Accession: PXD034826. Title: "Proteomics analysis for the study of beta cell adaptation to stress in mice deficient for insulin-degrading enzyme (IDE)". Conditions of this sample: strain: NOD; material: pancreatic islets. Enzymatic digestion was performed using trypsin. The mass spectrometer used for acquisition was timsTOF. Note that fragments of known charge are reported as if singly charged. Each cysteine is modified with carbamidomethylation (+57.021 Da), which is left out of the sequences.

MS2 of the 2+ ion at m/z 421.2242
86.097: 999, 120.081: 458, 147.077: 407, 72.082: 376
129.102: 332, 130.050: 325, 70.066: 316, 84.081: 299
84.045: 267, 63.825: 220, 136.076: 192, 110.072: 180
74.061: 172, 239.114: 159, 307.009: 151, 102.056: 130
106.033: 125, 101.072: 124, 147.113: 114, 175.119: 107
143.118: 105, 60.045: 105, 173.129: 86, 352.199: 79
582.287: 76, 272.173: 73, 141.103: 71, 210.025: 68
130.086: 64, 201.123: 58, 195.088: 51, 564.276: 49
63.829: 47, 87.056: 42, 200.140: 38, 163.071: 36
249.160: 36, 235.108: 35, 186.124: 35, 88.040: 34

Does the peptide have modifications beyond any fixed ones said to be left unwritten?
No.

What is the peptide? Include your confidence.
#1 THLTELQ | 90%

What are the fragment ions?
74.06: a1, 84.05: imm(E-H2O), 86.10: imm(L/I), 101.07: imm(Q), 102.06: imm(E), 110.07: imm(H), 130.05: y1-NH3, 147.08: y1, 239.11: b2, 352.20: b3, 564.28: b5-H2O, 582.29: b5

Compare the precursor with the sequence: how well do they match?
That is an error of -0.3 ppm, since the calculated m/z is 421.2243.

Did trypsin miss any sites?
No, none.